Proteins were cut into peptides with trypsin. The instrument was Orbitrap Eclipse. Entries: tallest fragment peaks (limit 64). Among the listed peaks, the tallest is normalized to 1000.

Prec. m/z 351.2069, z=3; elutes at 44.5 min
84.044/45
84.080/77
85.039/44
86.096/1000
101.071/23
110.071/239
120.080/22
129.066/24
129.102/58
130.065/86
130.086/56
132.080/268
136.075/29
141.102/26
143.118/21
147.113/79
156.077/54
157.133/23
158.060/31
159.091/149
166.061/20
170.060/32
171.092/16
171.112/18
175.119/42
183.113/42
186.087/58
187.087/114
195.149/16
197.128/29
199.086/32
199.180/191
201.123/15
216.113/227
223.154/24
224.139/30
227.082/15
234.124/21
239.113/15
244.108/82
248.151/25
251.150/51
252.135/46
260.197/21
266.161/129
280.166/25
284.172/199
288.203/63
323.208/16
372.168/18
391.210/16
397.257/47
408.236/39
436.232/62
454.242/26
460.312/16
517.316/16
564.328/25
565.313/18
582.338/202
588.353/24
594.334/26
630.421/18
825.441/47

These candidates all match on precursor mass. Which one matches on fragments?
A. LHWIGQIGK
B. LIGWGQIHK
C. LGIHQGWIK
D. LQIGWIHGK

Best fit: B

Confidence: 0.99
Annotation: 147.113 [y(1)] | 284.172 [y(2)] | 397.257 [y(3)] | 582.338 [y(5)] | 825.441 [y(7)] | 129.102 [y(1)-H2O] | 130.086 [y(1)-NH3] | 266.161 [y(2)-H2O] | 565.313 [y(5)-NH3] | 199.180 [a(2)] | 143.118 [int IG-CO] | 171.112 [int IG] | 186.087 [int GQ] | 216.113 [int GW-CO] | 223.154 [int IH-CO] | 244.108 [int GW] | 251.150 [int IH] | 372.168 [int WGQ] | 436.232 [int GQIH] | 84.044 [Q-NH3 immonium] | 84.080 [K-NH3 immonium] | 86.096 [L/I immonium] | 101.071 [Q immonium] | 110.071 [H immonium] | 159.091 [W immonium]